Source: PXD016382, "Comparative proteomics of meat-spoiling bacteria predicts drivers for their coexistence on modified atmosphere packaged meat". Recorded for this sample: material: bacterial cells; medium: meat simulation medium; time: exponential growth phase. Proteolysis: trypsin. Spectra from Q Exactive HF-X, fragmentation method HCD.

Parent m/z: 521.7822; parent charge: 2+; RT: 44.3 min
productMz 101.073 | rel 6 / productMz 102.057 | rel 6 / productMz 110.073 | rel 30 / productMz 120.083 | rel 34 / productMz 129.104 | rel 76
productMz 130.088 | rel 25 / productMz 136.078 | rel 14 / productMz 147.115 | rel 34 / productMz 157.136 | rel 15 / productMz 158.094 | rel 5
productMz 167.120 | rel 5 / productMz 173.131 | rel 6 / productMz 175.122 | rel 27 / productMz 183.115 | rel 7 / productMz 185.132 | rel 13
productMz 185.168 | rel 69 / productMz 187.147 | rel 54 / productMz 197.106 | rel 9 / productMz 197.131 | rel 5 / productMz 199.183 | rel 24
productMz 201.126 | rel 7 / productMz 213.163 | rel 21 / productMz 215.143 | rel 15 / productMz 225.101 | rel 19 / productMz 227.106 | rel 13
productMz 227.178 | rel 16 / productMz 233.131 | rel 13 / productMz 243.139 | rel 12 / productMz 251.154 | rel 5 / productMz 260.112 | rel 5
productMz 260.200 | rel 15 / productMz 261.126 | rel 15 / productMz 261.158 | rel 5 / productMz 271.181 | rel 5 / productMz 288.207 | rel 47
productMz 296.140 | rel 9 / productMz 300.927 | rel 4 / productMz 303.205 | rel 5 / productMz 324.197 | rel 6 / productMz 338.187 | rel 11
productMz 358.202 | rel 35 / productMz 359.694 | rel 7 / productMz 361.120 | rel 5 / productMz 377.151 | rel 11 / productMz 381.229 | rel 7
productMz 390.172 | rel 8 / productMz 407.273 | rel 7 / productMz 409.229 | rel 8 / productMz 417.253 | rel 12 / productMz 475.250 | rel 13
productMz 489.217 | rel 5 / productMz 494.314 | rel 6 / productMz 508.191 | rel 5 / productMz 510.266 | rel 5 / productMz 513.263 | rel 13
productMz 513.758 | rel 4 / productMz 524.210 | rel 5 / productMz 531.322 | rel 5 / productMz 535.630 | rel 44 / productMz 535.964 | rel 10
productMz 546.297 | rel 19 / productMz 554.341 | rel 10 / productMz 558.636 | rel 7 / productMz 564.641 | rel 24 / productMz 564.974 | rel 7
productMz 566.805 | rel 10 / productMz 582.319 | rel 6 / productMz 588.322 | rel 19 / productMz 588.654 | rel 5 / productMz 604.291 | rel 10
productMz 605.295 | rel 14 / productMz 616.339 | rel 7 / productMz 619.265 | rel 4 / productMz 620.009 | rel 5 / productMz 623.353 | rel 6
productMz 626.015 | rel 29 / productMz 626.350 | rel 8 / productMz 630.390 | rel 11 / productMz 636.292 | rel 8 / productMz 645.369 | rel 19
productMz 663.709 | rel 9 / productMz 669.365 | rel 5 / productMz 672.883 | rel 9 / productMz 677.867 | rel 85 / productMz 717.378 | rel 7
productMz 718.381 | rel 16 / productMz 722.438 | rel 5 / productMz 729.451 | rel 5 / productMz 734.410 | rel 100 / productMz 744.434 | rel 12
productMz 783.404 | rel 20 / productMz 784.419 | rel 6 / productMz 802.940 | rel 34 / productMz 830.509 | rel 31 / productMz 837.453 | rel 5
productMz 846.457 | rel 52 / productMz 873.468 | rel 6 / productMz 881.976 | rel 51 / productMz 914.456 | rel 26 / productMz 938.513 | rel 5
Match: KMNDFFLK
Certainty: 90%
Modifications: none; Formula: C49H75N11O12S; Calculated mass: 1041.5317 Da; Mass error: +17.4 ppm; Protein's organism: Brochothrix thermosphacta; Neutral mass: 1041.550 Da; Order not shown by the fragments: none
Interpreted peaks: {"120.083": "immonium F", "129.104": "y1-18", "130.088": "y1-17", "147.115": "y1", "260.200": "y2", "407.273": "y3", "489.217": "b4", "513.263": "parent-17(2+)", "554.341": "y4", "619.265": "b5-17", "636.292": "b5", "669.365": "y5", "783.404": "y6", "914.456": "y7"}